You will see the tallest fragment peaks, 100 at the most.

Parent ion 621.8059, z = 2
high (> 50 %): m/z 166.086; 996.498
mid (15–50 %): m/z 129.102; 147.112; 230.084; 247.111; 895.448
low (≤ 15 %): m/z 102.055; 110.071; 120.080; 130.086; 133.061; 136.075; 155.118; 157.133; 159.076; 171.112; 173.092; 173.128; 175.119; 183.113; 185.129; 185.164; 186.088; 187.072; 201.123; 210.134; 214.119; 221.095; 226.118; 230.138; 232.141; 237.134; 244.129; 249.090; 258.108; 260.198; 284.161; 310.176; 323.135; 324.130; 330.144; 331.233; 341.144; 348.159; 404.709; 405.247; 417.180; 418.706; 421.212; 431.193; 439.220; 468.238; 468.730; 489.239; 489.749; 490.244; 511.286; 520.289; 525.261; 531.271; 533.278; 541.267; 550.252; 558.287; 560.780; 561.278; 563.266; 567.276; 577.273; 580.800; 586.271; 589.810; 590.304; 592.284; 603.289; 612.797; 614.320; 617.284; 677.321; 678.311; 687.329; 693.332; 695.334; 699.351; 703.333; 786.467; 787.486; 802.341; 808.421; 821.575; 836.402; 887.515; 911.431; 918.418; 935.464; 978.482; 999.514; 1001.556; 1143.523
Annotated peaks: 996.498: y8, 247.111: b2, 895.448: y7, 129.102: y1-H2O, 147.112: y1, 310.176: y2, 130.086: y1-NH3, 612.797: p-H2O++, 808.421: y6, 136.075: immonium Y, 695.334: y5, 567.276: y4, 563.266: y9-H2O++, 348.159: b3, 978.482: y8-H2O, 284.161: b3-CH4SO, 678.311: y5-NH3, 417.180: b4-H2O, 677.321: y5-H2O, 183.113: b2-CH4SO, 439.220: y3, 490.244: y8-NH3++, 489.749: y8-H2O++, 404.709: y6++, 421.212: y3-H2O, 1143.523: y9, 550.252: y4-NH3, 102.055: immonium E, 330.144: b3-H2O
Likeliest peptide: VM[Oxidation]TSLQQEYK (prob. 0.99)
Chemical formula: C53H87N13O19S
Theoretical neutral mass: 1241.5962 Da
Error: +0.9 ppm
Explained intensity: 44%
From protein: Focal adhesion kinase 1 (PTK2, Q05397)
Position in protein: 1008-1017
Protein's organism: Homo sapiens
Order not shown by the fragments: none

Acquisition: The sample originates from Homo sapiens. Experimental condition: extract: multidrug inhibitor bead kinase enrichment; method: 2 m monolithic silica-C18 column, Q Exactive. Ions fragmented via HCD.